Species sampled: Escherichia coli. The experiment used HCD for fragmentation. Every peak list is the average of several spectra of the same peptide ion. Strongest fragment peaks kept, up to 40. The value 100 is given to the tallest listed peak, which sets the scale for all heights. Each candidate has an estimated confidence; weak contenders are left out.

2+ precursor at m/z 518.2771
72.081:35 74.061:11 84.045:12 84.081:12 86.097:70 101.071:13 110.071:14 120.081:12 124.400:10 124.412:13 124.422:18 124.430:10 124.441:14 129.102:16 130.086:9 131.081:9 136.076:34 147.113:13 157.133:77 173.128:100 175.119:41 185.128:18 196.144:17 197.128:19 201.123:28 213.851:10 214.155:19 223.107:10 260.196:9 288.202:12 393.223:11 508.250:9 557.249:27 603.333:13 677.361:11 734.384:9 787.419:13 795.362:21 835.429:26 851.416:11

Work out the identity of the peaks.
[(175.119, "y1"), (677.361, "y5"), (734.384, "y6"), (835.429, "y7"), (201.123, "b2"), (74.061, "a1"), (173.128, "a2"), (72.081, "immonium V"), (84.045, "immonium E-H2O"), (86.097, "immonium L/I"), (136.076, "immonium Y")]

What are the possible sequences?
TVTGPLYER
P(correct): 99%

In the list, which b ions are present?
b2.

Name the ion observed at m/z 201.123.
m/z 201.123 corresponds to b2, i.e. the first 2 residues (TV), charge 1+.

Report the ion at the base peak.
m/z 173.128 corresponds to a2, i.e. the first 2 residues (TV), charge 1+, minus CO.

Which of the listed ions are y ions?
y1, y5, y6 and y7.